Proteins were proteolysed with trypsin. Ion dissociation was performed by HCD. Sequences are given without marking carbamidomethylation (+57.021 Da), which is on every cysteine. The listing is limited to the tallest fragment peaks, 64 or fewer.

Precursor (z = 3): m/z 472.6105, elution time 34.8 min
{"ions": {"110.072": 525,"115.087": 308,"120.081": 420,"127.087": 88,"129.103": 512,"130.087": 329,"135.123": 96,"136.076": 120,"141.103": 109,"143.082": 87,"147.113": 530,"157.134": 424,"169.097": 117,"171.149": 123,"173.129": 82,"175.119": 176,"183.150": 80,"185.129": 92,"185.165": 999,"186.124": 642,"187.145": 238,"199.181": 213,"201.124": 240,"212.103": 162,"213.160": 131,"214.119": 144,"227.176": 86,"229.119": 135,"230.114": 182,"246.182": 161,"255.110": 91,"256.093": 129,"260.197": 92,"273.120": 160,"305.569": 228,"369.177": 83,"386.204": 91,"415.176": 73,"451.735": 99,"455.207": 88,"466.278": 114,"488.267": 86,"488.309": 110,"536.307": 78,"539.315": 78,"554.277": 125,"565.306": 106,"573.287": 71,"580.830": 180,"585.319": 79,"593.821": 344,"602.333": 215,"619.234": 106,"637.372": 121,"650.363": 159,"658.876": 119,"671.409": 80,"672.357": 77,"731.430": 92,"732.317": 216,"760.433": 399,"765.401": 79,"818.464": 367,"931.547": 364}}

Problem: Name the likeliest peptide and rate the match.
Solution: {"VIDR[Deamidated]LSKDELVK": 0.90}

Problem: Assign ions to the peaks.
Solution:
129.10 y1-H2O
130.09 y1-NH3
147.11 y1
185.17 a2
213.16 b2
246.18 y2
386.20 int. IDR[Deamidated]
466.28 y8++
488.31 y4
536.31 y9-NH3++
585.32 y5-H2O
593.82 y10-NH3++
602.33 y10++
650.36 y11-NH3++
658.88 y11++
731.43 y6
818.46 y7
931.55 y8

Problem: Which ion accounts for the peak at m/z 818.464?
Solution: m/z 818.464 corresponds to y7, i.e. the last 7 residues (SKDELVK), charge 1+.

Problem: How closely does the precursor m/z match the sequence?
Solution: Calculated m/z 472.6083 implies an error of +4.6 ppm.

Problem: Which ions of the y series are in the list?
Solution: y1, y2, y4, y6, y7, y8, y10 and y11.

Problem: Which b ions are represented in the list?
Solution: b2.